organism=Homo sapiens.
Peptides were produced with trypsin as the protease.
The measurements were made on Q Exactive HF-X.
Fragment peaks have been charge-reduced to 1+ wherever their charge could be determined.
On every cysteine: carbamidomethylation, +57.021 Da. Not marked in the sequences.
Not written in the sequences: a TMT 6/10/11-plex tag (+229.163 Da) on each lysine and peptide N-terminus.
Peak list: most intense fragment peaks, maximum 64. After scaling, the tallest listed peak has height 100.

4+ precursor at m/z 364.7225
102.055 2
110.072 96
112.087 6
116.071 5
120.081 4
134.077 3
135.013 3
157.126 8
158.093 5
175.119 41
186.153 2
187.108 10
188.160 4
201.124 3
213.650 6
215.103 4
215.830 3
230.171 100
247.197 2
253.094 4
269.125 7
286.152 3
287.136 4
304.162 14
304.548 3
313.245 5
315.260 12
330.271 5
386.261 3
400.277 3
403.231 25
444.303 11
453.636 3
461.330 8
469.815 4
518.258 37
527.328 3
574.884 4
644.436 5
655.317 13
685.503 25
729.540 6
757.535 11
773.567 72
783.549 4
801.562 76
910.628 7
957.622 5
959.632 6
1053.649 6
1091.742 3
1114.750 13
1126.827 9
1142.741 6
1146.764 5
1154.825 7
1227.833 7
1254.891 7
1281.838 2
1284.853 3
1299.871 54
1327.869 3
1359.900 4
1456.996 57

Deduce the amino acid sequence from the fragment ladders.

At charge 4+, a precursor m/z of 364.7225 gives a neutral mass of 1454.861 Da.

y ions, from the C-terminus, starting at water plus a proton (19.018):
y1 175.119: +156.101 = R
y2 304.162: +129.043 = E
y3 403.231: +99.069 = V
y4 518.258: +115.027 = D
y5 655.317: +137.059 = H
Going from the last y ion to the whole peptide (MH+): 800.55 = residues not identified by this step

b series, reading in from the N-terminus, initial value a proton (1.007):
b2 444.303: +443.296 = maybe L/I + T, after taking off the terminal +229.16; order not shown
b3 801.562: +357.259 = K(+229.16)
b5 1053.649: +252.087 = maybe D + H; order not shown
Step from the last b ion to MH+ less water: 384.21 = residues not identified by this step

The steps fix [gap 443.296]KHDVER, where a mass stands for residues that they leave open.

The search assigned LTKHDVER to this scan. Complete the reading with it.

The gap of 443.296 is (tmt)-LT, calculated 443.295.
Whole peptide: calculated 1454.861 Da, measured 1454.861.

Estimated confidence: secure, 99%
Peak assignments: y1 +R at 175.119; y2 +E at 304.162; y3 +V at 403.231; y4 +D at 518.258; y5 +H at 655.317; b2 +LT at 444.303; b3 +K at 801.562; b4²⁺ +H at 469.815; b5 +D at 1053.649; b5²⁺ at 527.328; y1-NH3 at 158.093; y2-H2O at 286.152; y2-NH3 at 287.136; b3-H2O at 783.549; a1 at 315.260; a3 at 773.567; DV-CO internal at 187.108; DV internal at 215.103; HD internal at 253.094; imm(E) at 102.055; imm(H) at 110.072; imm(R-NH3) at 112.087; cleaved tag at 230.171